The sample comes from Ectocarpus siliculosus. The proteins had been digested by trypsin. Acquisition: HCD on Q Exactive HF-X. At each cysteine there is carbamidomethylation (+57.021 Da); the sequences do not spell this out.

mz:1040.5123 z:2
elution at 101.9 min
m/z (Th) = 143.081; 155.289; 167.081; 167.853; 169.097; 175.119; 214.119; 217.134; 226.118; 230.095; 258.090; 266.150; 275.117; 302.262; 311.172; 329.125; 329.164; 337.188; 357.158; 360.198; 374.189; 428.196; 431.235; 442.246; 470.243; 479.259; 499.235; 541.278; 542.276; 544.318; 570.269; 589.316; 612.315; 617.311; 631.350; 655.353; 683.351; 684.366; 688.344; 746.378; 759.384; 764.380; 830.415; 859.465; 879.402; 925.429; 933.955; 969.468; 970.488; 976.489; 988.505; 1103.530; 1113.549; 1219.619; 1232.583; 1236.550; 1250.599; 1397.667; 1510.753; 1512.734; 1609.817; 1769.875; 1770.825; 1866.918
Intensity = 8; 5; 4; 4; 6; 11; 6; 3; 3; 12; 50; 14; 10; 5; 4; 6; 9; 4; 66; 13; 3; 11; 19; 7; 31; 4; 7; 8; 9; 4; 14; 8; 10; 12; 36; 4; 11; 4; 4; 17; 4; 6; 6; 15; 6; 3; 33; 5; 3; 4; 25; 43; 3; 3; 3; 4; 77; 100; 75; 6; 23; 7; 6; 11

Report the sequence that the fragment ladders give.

Precursor: m/z 1040.5123; charge: 2+; neutral mass: 2079.010 Da.

y ladder, starting at 19.018 for water plus a proton, read from the C-terminus:
y1 175.119: +156.101 = R
y3 360.198: +185.079 = possibly A + N, or G + Q (order not shown)
y4 431.235: +71.037 = A
y5 544.318: +113.083 = L/I
y6 631.350: +87.032 = S
y7 746.378: +115.028 = D
y8 859.465: +113.087 = L/I
y9 988.505: +129.040 = E
y10 1103.530: +115.025 = D
y11 1250.599: +147.069 = F
y12 1397.667: +147.068 = F
y13 1510.753: +113.086 = L/I
y14 1609.817: +99.064 = V
y16 1866.918: +257.101 = possibly A + W, or C(+57.02) + P, or E + Q (order not shown)
Whole peptide (MH+) minus the last y ion: 213.10 = possibly N + V (order not shown)

Starting from a proton (1.007), the b series reads from the N-terminus:
b2 143.081: +142.074 = perhaps A + A
b3 214.119: +71.038 = A
b4 311.172: +97.053 = P
b6 570.269: +259.097 = possibly C(+57.02) + V, or M + Q (order not shown)
b7 683.351: +113.082 = L/I
b8 830.415: +147.064 = F

From b 311.172, y 1609.817 and the neutral mass: 160.04 = C(+57.02)

These steps get as far as <gap 142.074>APCVLFFDELDSLA<gap 185.079>R, leaving the gaps open. Each L may be isoleucine.

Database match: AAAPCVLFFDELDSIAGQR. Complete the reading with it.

- AA: calculated 142.074, observed 142.074
- GQ: calculated 185.080, observed 185.079
Whole peptide: calculated 2079.010 Da, measured 2079.010.

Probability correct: 0.99
Peak labels:
- 1397.667: y_12
- 1250.599: y_11
- 1510.753: y_13
- 357.158: internal PCV
- 258.090: internal PC
- 1103.530: y_10
- 631.350: y_6
- 933.955: y_16++
- 470.243: internal PCVL
- 988.505: y_9
- 1609.817: y_14
- 431.235: y_4
- 746.378: y_7
- 859.465: y_8
- 570.269: b_6
- 360.198: y_3
- 617.311: internal PCVLF
- 230.095: internal PC-CO
- 683.351: b_7
- 175.119: y_1
- 428.196: internal APCV
- 1866.918: y_16
- 542.276: a_6
- 143.081: b_2
- 214.119: b_3
- 830.415: b_8
- 329.125: internal APC
- 169.097: internal AP
- 764.380: internal PCVLFF
- 969.468: y_17++
- 544.318: y_5
- 311.172: b_4
- 1232.583: y_11-H2O
- 970.488: y_9-H2O